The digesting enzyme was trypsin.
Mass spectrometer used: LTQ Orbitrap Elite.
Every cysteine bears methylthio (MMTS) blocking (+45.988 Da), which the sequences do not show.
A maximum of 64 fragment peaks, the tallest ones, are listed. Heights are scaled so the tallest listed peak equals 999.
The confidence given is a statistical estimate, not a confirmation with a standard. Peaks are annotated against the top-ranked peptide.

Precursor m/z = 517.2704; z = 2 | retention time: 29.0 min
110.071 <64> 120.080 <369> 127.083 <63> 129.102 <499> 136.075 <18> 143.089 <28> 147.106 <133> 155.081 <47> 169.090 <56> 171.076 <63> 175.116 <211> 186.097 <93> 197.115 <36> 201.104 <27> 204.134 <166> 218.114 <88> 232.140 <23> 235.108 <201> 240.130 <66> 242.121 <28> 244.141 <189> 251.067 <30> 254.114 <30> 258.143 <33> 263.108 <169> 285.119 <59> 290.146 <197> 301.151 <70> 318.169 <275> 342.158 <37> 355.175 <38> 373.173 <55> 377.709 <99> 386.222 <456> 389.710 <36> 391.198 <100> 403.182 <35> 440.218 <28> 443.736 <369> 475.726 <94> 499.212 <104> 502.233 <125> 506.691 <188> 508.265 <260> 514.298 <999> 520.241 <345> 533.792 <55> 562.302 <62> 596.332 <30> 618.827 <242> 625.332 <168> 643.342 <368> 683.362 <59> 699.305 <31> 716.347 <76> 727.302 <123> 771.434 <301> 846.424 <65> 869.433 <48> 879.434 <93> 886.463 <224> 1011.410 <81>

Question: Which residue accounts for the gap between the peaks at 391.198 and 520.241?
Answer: The observed gap, 129.043, agrees with the residue mass of glutamate (E), 129.043.

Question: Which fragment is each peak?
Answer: 120.080 = imm(F); 129.102 = y1-H2O; 204.134 = y2; 235.108 = a2; 258.143 = internal KE; 301.151 = y3-NH3; 373.173 = internal DKE; 377.709 = y7-NH3 2+; 386.222 = y7 2+; 391.198 = b3; 440.218 = internal EPVN; 443.736 = y8 2+; 502.233 = b4-H2O; 508.265 = p-H2O 2+; 514.298 = y5; 520.241 = b4; 625.332 = y6-H2O; 643.342 = y6; 771.434 = y7; 869.433 = y8-NH3; 886.463 = y8

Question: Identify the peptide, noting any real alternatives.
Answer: FDKEPVNGK (99%)

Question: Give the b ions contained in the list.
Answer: b3 and b4.

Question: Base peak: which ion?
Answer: m/z 514.298 is due to y5, that is, the last 5 residues (PVNGK), charge 1+.

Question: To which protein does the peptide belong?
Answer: Sushi domain-containing protein (HPBE_LOCUS7929, A0A183FL41), residues 34 to 42.

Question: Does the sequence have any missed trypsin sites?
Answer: Total missed: 1 (after K3).